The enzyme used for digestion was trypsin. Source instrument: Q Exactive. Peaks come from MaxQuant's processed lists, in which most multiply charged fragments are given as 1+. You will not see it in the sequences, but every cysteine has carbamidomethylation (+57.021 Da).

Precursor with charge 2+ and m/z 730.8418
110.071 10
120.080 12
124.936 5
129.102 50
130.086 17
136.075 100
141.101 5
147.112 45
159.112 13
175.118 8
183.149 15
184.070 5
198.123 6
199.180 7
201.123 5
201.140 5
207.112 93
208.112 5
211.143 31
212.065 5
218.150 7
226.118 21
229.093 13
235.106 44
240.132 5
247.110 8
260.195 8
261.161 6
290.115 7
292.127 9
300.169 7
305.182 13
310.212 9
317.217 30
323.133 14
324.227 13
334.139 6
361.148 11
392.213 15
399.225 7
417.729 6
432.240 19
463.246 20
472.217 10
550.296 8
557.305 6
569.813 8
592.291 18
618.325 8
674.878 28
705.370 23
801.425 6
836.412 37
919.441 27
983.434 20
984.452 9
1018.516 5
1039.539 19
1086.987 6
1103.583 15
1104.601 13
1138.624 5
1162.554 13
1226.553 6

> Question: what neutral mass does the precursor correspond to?
That works out to 1459.669 Da: (m/z − 1.00728) × 2.

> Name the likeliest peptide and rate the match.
{"AYGSVM(+15.99)MLEASSAK": "very strong"}

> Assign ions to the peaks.
* 129.102 = y1-H2O
* 130.086 = y1-NH3
* 136.075 = imm Y
* 147.112 = y1
* 201.123 = y2-NH3
* 207.112 = a2
* 218.150 = y2
* 235.106 = b2
* 247.110 = internal VM(+15.99)
* 292.127 = b3
* 305.182 = y3
* 334.139 = internal SVM(+15.99)
* 361.148 = b4-H2O
* 392.213 = y4
* 463.246 = y5
* 592.291 = y6
* 705.370 = y7
* 836.412 = y8
* 983.434 = y9
* 1018.516 = y10-CH4SO
* 1226.553 = y12

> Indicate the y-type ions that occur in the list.
y1, y2, y3, y4, y5, y6, y7, y8, y9 and y12.

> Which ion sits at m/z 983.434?
Assignment for m/z 983.434: y9, i.e. the last 9 residues (MMLEASSAK), charge 1+.

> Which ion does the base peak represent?
That peak, m/z 136.075, is imm Y: the immonium ion of tyrosine.